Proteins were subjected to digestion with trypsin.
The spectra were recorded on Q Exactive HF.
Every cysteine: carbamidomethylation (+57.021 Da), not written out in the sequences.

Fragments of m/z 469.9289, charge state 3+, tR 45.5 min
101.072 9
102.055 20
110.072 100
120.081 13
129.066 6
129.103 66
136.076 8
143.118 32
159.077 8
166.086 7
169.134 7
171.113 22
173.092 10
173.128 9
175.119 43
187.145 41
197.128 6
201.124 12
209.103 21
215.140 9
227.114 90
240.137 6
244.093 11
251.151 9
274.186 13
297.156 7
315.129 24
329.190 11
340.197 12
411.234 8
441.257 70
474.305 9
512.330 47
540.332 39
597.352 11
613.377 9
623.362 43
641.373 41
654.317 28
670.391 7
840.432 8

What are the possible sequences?
RAGVGVTLNEALHA, 99%

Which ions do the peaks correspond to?
m/z 110.07: immonium H
m/z 227.11: y2
m/z 441.26: b5
m/z 623.36: b7-H2O
m/z 641.37: b7
m/z 187.15: int TL-CO
m/z 654.32: y6
m/z 315.13: int NEA
m/z 209.10: y2-H2O
m/z 102.06: immonium E
m/z 201.12: int VT
m/z 340.20: y3
m/z 244.09: int NE
m/z 101.07: int AG-CO
m/z 215.14: int TL
m/z 251.15: int LH
m/z 613.38: a7
m/z 173.13: int VT-CO
m/z 411.23: y4
m/z 129.07: int AG
m/z 197.13: int TL-H2O

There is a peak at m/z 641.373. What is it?
The peak at m/z 641.373 is assigned to b7, which represents the first 7 residues (RAGVGVT), charge 1+.

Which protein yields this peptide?
2,3,4,5-tetrahydropyridine-2,6-dicarboxylate N-succinyltransferase (dapD, A0AAD3ZZT7, Microbacterium maritypicum), residues 304 to 317; the same sequence is also encoded elsewhere (other genes: 1).

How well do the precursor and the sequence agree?
That is an error of +1.3 ppm, since the calculated m/z is 469.9283.

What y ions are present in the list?
y2, y3, y4 and y6.